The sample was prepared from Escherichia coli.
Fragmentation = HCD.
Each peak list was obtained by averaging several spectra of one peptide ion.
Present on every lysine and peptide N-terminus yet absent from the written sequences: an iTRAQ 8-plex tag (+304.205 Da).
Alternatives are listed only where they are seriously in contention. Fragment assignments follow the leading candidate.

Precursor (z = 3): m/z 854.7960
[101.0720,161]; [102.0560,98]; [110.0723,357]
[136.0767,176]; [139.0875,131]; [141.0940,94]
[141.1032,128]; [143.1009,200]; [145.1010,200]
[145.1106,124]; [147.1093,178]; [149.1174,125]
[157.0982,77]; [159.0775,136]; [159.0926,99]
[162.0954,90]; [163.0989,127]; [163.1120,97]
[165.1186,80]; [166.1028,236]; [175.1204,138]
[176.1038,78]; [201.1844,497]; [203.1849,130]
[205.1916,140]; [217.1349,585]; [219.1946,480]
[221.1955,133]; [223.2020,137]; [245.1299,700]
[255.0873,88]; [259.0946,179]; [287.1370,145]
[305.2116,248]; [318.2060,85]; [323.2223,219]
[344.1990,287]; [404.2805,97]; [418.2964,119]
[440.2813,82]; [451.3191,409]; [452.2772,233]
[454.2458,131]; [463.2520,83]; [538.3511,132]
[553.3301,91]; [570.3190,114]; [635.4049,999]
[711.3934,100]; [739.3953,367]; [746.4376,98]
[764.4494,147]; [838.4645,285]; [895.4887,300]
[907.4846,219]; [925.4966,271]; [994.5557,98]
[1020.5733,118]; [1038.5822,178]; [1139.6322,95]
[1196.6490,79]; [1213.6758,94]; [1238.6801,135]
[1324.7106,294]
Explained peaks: 451.3191: y1 +K | 538.3511: y2 +S | 635.4049: y3 +P | 318.2060: y3 2+ | 764.4494: y4 +E | 895.4887: y5 +M | 994.5557: y6 +V | 1238.6801: y8 +PF | 553.3301: b2 +FT | 739.3953: b4 +GE | 838.4645: b5 +V | 925.4966: b6 +S | 1038.5822: b7 +L | 1139.6322: b8 +T | 1196.6490: b9 +G | 1324.7106: b10 +Q | 746.4376: y4-H2O | 907.4846: b6-H2O | 1020.5733: b7-H2O | 711.3934: a4 | 287.1370: int. TGQ | 344.1990: int. PFV | 101.0720: immonium Q | 102.0560: immonium E | 305.2116: intact tag
Sequences that fit:
- FTGEVSLTGQPFVMEPSK 0.99
Chemical formula: C102[13C]14H184N26[15N]2O34S
Calculated monoisotopic mass: 2561.3661 Da
Protein: Elongation factor Ts (tsf, P0A6P1)
Protein positions: 223-240
Taxon: Escherichia coli
Stretches of unproven order: F1-T2, G3-E4, P11-F12